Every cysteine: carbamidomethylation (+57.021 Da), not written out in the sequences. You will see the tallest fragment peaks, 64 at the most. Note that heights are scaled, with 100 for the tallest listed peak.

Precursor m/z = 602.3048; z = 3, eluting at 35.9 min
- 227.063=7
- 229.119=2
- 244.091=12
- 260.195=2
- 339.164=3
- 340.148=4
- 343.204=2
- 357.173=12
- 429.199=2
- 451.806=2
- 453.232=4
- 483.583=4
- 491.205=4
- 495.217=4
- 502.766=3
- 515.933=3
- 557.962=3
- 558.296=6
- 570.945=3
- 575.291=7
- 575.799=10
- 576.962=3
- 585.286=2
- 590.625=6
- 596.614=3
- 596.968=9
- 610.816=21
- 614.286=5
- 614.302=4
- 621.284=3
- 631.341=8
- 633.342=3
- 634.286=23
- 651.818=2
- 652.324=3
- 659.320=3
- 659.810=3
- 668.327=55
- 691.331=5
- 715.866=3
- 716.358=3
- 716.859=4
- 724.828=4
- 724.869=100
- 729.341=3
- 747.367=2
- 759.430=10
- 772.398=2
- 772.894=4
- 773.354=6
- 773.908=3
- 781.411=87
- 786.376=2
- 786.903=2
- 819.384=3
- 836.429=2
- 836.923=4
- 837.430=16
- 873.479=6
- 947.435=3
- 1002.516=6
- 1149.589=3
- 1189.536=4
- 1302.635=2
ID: DQLLDAFENKQNELK - very strong, 99%
Modifications: none
Formula: C78H125N21O28
Error: -4.3 ppm
Explained intensity: 74%
Backbone bonds with an ion: 11 of 14
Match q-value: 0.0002
Organism: Mycobacterium phage
Assigned peaks: y2 (260.195), y5 (631.341), y6 (759.430), y7 (873.479), y8 (1002.516), y9 (1149.589), y9++ (575.291), y10++ (610.816), y11++ (668.327), y12++ (724.869), y12+++ (483.583), y13++ (781.411), b2 (244.091), b3 (357.173), b5 (585.286), b11 (1302.635), b11++ (651.818), b13++ (773.354), y5-NH3 (614.302), y11-H2O++ (659.320), y11-NH3++ (659.810), y12-H2O++ (715.866), y12-NH3++ (716.358), y13-H2O++ (772.398), y13-NH3++ (772.894), y14-H2O++ (836.429), y14-NH3++ (836.923), b2-NH3 (227.063), b3-H2O (339.164), b3-NH3 (340.148), b4-NH3 (453.232), b7-NH3 (786.376), internal-LD (229.119), b11++ isotope (652.324), y12-NH3++ isotope (716.859)

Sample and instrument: Sample: Mycobacterium phage Bxb1. Conditions of this sample: material: purified phage particles; extract: SDS lysate, S-trap tryptic digest. Digestion: trypsin. Acquisition instrument: timsTOF Pro 2.